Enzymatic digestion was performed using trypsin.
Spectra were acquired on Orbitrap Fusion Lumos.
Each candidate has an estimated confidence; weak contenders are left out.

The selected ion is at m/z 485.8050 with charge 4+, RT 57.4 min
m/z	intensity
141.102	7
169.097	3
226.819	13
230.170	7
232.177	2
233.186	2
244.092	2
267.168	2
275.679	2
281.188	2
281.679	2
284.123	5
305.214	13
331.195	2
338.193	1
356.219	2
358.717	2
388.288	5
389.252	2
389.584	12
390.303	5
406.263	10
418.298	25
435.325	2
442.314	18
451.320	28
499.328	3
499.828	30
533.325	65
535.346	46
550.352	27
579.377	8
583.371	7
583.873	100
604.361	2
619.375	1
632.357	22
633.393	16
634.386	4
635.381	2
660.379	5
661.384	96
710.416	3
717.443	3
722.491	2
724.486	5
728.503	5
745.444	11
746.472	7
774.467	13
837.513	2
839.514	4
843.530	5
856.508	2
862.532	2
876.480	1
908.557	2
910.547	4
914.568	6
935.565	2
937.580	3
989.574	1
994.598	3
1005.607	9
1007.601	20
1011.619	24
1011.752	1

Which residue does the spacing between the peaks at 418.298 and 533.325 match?
Peak-to-peak difference 115.027; matches aspartate (D), residue mass 115.027.

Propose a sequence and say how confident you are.
[TMTpro]-LDQLPADK[TMTpro]K[TMTpro]
Match confidence: 0.99

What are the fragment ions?
141.102 -> internal-PA-CO, 169.097 -> internal-PA, 244.092 -> internal-DQ, 284.123 -> internal-PAD, 305.214 -> tag ion, 389.584 -> y5+++, 390.303 -> a1, 418.298 -> b1, 442.314 -> y2++, 451.320 -> y1, 499.828 -> y3++, 533.325 -> b2, 535.346 -> y4++, 583.873 -> y5++, 619.375 -> internal-ADK[TMTpro], 633.393 -> a3, 661.384 -> b3, 745.444 -> b8++, 746.472 -> a4, 774.467 -> b4